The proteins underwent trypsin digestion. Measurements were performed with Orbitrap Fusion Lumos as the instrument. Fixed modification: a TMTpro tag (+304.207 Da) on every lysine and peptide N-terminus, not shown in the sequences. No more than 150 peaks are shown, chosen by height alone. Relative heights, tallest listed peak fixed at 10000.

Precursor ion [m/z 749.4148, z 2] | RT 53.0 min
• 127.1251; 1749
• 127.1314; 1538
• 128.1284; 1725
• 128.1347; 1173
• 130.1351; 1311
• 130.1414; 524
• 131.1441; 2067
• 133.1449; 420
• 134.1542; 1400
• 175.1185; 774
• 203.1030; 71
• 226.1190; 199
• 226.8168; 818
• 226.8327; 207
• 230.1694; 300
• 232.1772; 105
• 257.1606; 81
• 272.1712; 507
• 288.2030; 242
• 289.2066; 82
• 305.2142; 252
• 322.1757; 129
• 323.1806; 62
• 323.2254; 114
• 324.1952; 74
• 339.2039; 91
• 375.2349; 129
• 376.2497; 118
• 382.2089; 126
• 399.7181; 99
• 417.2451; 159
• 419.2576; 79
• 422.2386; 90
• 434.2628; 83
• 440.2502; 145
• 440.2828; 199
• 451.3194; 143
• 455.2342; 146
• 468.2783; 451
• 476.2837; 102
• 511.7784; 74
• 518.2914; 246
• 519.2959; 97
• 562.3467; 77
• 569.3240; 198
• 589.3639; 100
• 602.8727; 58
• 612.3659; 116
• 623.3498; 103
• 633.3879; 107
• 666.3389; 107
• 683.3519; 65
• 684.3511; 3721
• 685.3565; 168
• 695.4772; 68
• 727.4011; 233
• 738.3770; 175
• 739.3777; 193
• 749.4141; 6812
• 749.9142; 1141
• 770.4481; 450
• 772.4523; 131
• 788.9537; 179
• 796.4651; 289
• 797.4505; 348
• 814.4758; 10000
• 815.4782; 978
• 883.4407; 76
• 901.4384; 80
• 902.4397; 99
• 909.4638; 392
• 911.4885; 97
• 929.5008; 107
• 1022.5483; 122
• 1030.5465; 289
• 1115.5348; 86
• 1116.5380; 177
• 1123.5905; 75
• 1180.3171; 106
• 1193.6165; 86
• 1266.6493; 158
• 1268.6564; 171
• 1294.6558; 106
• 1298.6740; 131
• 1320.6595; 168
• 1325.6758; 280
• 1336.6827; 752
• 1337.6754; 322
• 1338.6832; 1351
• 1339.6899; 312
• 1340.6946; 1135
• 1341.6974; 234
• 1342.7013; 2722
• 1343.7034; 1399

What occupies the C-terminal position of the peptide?
R (arginine).

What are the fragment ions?
* 127.13 = reporter ion
* 127.13 = reporter ion
* 128.13 = reporter ion
* 128.13 = reporter ion
* 130.14 = reporter ion
* 130.14 = reporter ion
* 131.14 = reporter ion
* 133.14 = reporter ion
* 134.15 = reporter ion
* 175.12 = y1
* 203.10 = int(TT)
* 226.12 = int(PQ)
* 257.16 = y2-NH3
* 305.21 = cleaved tag
* 339.20 = int(PQL)
* 375.23 = y3
* 440.25 = int(PQLT)
* 440.28 = a1
* 468.28 = b1
* 476.28 = y4
* 569.32 = b2
* 589.36 = y5
* 666.34 = b3-H2O
* 684.35 = b3
* 685.36 = b3 iso1
* 749.41 = p++
* 749.91 = p++ iso1
* 796.47 = y7-H2O
* 797.45 = y7-NH3
* 814.48 = y7
* 815.48 = y7 iso1
* 909.46 = b5
* 911.49 = y8-H2O
* 929.50 = y8
* 1022.55 = b6
* 1030.55 = y9
* 1123.59 = b7

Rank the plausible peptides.
YTDPQLTTVR (firm, 99%)